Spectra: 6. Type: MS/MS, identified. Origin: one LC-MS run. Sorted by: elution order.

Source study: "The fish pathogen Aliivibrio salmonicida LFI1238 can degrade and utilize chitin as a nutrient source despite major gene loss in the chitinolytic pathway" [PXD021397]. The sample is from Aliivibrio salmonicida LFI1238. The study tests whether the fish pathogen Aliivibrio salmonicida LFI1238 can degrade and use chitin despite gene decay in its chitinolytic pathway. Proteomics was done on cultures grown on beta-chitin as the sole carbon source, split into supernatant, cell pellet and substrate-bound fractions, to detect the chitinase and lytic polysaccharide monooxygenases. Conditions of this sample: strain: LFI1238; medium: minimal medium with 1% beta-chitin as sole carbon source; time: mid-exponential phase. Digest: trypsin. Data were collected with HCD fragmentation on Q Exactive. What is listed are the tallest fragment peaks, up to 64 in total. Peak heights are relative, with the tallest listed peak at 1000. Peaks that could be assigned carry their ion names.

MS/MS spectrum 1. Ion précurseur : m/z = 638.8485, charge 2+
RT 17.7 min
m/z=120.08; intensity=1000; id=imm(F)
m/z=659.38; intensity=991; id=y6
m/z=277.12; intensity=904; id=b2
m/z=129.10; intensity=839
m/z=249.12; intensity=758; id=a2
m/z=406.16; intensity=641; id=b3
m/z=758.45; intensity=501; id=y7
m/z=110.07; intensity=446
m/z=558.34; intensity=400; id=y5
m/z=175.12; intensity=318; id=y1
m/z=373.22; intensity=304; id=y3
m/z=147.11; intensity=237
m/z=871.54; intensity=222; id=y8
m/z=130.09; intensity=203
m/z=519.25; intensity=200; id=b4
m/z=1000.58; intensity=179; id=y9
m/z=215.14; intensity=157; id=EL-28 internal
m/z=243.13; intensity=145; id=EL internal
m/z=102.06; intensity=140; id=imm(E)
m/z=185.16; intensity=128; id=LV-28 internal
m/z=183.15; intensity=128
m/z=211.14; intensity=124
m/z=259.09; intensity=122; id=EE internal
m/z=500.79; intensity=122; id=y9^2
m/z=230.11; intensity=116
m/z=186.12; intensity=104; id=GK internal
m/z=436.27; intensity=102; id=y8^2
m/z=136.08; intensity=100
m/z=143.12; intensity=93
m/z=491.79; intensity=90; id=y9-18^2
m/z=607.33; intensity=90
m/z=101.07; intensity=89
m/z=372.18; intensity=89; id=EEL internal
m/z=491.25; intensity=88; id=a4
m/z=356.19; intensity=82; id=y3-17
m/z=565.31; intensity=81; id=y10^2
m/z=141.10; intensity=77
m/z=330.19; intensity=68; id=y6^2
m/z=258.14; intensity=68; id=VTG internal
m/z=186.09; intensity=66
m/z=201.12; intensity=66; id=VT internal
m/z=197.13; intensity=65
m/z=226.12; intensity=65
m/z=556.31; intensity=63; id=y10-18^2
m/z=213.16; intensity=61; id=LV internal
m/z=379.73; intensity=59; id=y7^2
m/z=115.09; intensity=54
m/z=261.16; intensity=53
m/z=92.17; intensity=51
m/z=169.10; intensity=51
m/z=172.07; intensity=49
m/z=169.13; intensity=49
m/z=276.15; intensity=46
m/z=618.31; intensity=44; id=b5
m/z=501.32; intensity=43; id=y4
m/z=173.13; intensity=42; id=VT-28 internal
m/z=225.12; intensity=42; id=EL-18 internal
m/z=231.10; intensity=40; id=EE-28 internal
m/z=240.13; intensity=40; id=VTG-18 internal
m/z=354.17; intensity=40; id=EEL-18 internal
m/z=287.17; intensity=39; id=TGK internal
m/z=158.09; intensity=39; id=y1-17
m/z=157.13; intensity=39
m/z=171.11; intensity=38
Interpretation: FEELVTGKPTR (99%)
Mods: none | Calculated mass: 1275.6823 Da | Intensity explained: 73% | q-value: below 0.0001 | Order taken from the database: P9-T10

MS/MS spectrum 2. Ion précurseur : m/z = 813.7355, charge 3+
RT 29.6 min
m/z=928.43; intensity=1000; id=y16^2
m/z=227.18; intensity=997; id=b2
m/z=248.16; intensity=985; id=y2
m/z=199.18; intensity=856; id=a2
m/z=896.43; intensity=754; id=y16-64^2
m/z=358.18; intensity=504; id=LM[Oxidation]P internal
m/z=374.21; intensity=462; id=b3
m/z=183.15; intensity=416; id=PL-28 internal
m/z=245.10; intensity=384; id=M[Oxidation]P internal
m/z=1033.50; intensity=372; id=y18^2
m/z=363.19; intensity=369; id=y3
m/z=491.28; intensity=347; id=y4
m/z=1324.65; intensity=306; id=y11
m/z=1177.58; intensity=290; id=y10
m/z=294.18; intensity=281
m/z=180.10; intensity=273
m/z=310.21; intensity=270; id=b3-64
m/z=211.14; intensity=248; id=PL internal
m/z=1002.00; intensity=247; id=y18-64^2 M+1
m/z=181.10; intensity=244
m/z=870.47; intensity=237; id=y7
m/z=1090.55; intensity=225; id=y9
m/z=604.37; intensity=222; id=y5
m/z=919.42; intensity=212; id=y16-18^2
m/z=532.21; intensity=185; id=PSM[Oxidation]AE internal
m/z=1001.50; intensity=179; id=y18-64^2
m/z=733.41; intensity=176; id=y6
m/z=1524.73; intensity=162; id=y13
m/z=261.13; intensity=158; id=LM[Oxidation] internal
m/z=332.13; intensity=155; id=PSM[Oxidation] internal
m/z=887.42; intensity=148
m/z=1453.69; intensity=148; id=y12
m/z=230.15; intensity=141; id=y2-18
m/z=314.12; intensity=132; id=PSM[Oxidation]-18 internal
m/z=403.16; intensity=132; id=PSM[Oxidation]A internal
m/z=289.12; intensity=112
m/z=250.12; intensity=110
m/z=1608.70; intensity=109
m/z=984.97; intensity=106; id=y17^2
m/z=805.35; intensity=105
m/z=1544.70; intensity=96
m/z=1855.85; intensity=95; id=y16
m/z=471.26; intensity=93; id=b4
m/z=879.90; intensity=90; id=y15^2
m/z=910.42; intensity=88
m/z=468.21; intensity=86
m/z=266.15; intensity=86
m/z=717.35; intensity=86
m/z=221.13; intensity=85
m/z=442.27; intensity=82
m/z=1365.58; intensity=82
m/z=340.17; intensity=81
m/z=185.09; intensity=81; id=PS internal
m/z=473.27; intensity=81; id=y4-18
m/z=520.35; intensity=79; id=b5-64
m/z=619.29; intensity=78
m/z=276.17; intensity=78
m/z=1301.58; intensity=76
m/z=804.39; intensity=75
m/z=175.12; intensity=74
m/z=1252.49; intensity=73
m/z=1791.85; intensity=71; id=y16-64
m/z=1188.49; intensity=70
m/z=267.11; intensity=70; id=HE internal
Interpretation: LLM[Oxidation]PLPSM[Oxidation]AEFSGYHEIKDTK (99%)
Mods: oxidation on M3 and oxidation on M8 | Calculated mass: 2438.1862 Da | Intensity explained: 82% | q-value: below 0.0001 | Order taken from the database: S7-M8, G13-Y14, T20-K21

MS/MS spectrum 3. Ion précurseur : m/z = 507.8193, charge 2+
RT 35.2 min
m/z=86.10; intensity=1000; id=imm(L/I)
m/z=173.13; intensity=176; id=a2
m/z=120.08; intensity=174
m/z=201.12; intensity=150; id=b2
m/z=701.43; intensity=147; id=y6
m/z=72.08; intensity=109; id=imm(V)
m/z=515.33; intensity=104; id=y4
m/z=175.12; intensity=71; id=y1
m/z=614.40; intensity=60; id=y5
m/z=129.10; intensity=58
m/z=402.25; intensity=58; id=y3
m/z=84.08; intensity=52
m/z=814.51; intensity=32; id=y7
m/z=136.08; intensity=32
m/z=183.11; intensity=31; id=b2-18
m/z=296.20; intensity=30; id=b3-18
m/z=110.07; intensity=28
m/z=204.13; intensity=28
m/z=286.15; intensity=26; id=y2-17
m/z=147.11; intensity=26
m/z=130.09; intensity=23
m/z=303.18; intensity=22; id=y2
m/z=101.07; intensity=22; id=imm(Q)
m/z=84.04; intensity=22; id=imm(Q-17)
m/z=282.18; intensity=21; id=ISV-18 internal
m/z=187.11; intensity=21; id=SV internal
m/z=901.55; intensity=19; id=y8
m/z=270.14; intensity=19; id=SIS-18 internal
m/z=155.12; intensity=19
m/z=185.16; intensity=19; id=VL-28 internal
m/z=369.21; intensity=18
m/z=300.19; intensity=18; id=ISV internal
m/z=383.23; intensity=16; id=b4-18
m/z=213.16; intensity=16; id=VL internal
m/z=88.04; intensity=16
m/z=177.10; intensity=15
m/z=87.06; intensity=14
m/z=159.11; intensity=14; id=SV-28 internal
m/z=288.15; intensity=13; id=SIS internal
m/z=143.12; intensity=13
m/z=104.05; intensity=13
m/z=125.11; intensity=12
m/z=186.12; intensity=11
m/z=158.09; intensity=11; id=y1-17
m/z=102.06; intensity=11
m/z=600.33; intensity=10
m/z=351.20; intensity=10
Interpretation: LSISVLVQR (99%)
Mods: none | Calculated mass: 1013.6233 Da | Intensity explained: 79% | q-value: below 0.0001 | Order taken from the database: none

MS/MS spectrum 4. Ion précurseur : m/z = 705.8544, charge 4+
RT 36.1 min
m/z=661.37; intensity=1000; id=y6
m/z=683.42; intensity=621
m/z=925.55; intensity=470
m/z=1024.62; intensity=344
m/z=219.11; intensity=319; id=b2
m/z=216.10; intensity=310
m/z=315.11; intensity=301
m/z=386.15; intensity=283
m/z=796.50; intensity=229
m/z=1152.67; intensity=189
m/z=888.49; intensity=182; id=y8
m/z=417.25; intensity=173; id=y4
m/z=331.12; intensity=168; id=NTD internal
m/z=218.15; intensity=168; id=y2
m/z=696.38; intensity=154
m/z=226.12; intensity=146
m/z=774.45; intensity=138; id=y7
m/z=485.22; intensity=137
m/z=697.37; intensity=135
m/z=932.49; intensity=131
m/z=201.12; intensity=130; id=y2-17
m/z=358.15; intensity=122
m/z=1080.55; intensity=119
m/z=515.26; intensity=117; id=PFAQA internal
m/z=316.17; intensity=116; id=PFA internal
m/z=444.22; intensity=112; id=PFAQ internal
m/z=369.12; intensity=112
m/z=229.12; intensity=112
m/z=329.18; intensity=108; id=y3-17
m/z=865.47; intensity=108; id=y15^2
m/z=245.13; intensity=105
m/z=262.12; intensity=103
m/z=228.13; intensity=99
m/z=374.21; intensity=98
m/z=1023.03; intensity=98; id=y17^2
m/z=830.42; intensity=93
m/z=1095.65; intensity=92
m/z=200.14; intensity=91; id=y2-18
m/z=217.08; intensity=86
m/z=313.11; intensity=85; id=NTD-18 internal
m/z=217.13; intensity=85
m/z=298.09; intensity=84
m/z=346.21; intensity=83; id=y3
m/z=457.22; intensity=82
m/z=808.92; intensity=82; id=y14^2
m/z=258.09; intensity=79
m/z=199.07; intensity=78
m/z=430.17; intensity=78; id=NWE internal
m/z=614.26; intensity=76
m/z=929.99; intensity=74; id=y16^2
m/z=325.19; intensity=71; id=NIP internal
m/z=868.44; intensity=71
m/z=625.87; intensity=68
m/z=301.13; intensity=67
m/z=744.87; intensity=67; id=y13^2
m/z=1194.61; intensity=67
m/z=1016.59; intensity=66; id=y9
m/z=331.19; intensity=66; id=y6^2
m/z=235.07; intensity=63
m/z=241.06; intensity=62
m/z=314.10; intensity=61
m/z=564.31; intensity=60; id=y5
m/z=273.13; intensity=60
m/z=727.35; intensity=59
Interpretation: AFNTDLNWELKDQNDKNIPFAQAK (99%)
Mods: none | Calculated mass: 2819.3879 Da | Intensity explained: 40% | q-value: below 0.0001 | Order taken from the database: A1-F2, N3-N7, D12-D15, A23-K24
Likely interfering peptide: C[Carbamidomethyl]PGAVELPLVAQR/2 at m/z 705.38, with b2 258.09, b3 315.11, y3 374.21, b4 386.15, b5 485.22, b6 614.26, y6 683.42, b7 727.35, y7 796.50, y8 925.55, y9 1024.62, y10 1095.65, y11 1152.67

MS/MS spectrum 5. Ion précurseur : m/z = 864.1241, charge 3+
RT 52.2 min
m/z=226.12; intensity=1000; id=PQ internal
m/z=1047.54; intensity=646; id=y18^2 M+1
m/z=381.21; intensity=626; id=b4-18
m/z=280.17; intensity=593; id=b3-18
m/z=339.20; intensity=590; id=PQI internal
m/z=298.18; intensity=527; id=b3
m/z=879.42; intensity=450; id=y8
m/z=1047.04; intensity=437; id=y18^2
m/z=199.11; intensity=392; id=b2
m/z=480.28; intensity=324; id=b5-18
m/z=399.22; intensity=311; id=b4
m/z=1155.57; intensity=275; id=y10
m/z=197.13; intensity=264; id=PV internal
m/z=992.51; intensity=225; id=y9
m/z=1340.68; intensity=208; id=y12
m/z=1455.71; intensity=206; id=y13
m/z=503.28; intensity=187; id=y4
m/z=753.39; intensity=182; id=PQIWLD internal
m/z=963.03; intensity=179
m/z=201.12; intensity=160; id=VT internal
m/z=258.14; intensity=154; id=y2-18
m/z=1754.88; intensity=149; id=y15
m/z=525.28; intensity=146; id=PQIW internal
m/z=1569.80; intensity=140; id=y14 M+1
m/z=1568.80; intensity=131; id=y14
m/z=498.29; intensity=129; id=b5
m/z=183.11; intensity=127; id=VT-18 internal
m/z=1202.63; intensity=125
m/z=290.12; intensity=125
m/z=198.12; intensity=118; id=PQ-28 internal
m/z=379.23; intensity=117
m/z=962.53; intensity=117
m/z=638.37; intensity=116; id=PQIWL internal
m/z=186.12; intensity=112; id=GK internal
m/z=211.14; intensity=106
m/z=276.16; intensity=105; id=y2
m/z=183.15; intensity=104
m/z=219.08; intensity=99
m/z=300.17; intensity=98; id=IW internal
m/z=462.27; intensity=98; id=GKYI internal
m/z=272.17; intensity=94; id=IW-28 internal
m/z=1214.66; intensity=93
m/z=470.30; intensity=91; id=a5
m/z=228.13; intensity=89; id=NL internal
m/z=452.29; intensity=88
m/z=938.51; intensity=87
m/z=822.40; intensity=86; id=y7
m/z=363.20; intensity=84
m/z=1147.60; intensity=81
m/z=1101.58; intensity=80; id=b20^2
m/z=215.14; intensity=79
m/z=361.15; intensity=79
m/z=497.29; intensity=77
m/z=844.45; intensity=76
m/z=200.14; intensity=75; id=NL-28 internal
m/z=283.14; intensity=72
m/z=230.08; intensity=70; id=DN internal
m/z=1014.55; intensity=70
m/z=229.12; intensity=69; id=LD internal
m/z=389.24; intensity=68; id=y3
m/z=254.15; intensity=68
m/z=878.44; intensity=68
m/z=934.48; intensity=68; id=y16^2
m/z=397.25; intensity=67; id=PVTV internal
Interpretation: TPVTVPQIWLDGKYIGGFDNLEK (99%)
Mods: none | Calculated mass: 2589.3479 Da | Intensity explained: 83% | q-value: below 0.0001 | Order taken from the database: T1-P2, P6-Q7, G12-K13, G17-D19, E22-K23

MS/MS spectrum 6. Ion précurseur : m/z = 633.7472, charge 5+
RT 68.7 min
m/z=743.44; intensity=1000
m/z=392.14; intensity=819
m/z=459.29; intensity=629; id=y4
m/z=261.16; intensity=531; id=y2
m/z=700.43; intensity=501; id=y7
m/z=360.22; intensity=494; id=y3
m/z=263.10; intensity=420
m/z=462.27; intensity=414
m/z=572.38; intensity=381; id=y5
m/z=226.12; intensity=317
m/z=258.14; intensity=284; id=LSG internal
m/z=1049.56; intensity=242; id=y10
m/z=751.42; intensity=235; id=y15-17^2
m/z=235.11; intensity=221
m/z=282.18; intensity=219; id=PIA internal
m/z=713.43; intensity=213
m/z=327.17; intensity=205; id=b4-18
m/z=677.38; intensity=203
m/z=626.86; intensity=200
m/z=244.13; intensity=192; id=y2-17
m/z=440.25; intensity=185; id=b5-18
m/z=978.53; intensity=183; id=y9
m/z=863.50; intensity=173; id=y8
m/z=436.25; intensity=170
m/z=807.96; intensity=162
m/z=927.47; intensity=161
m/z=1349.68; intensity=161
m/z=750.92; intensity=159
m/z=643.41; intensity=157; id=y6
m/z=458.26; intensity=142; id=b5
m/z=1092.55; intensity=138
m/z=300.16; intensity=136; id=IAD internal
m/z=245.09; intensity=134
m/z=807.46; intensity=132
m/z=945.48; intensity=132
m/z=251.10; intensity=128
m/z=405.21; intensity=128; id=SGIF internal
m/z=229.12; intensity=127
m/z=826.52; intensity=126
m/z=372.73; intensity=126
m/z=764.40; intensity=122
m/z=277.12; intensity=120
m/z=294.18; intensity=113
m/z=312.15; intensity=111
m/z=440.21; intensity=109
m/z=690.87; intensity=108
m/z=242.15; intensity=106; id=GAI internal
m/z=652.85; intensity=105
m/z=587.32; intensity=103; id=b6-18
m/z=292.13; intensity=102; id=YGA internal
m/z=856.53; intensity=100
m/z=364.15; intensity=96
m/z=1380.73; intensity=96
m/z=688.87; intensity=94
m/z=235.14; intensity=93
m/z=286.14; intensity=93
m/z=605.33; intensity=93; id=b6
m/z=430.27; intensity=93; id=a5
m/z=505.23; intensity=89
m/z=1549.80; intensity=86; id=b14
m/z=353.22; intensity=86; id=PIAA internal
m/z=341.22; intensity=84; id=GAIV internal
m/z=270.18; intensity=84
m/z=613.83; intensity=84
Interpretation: SLSGIFPQSFRDLTPIAATIADYGAIVVNK (90%)
Mods: none | Calculated mass: 3163.6918 Da | Intensity explained: 44% | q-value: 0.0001 | Order taken from the database: S1-I5, P7-T14, P15-I20, N29-K30